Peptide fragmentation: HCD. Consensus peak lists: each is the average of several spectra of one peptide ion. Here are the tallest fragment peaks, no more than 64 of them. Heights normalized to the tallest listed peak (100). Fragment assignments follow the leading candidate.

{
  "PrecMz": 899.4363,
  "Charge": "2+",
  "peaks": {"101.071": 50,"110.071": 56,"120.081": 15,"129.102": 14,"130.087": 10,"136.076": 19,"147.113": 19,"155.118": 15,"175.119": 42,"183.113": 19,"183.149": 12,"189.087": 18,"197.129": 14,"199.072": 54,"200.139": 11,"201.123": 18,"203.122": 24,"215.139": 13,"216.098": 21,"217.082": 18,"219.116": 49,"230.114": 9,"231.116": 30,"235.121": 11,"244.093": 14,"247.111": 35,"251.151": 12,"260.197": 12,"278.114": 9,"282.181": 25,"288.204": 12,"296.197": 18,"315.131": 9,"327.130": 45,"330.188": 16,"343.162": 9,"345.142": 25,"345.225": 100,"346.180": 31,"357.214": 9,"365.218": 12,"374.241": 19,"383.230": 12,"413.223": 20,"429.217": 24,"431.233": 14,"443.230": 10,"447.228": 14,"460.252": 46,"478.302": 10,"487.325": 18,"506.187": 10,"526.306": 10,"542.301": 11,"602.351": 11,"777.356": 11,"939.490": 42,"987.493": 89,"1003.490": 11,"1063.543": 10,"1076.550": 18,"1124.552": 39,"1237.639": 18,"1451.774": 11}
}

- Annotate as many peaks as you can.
  y1 = 147.11, y2 = 260.20, y3 = 374.24, y4 = 487.33, y5 = 602.35, y9 = 1063.54, b2 = 217.08, b3 = 345.14, y1-H2O = 129.10, y1-NH3 = 130.09, y3-NH3 = 357.21, b2-H2O = 199.07, b3-H2O = 327.13, a2 = 189.09, ANE internal = 315.13, DLN internal = 343.16, NEFD internal = 506.19, Q immonium = 101.07, F immonium = 120.08, Y immonium = 136.08

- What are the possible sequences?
  #1 DTQLNYANEFDLNIK (prob. 0.99)

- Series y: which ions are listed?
  y1, y2, y3, y4, y5 and y9.

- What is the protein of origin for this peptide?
  Protease 7 (ompT, P09169), residues 123 to 137.